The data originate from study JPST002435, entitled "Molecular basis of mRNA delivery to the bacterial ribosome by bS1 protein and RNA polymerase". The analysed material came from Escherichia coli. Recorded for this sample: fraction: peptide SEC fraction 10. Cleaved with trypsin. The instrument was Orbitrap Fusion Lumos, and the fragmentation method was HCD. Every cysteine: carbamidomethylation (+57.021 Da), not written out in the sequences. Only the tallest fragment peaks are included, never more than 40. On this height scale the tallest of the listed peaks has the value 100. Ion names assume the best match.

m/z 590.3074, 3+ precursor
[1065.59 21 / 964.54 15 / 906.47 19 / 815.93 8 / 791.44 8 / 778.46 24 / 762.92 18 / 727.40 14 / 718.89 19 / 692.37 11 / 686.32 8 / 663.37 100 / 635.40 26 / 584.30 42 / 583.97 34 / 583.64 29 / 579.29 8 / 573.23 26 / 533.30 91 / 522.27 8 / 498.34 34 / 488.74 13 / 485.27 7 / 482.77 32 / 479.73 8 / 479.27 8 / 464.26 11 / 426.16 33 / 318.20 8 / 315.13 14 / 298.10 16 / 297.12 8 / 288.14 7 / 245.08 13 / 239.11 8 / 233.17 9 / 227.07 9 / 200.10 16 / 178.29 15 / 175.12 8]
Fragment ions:
175.12  y1 +R
498.34  y4 +PLI
635.40  y5 +H
318.20  y5(2+)
778.46  y6 +E(+14.02)
964.54  y7 +W
482.77  y7(2+)
1065.59  y8 +T
533.30  y8(2+)
663.37  y10(2+) +FI
727.40  y11(2+) +Q
485.27  y11(3+)
762.92  y12(2+) +A
245.08  b2 +ED
718.89  y11-NH3(2+)
227.07  b2-H2O
298.10  b3-H2O
426.16  b4-H2O
573.23  b5-H2O
686.32  b6-H2O
584.30  parent-H2O(3+)
200.10  AQ internal
288.14  TW internal
315.13  DAQ internal
What it could be: {"EDAQFITWE(+14.02)HPLIR": "fairly high"}
Modified residues: methylation on E9; Bond coverage: 9 of 13; Species: Escherichia coli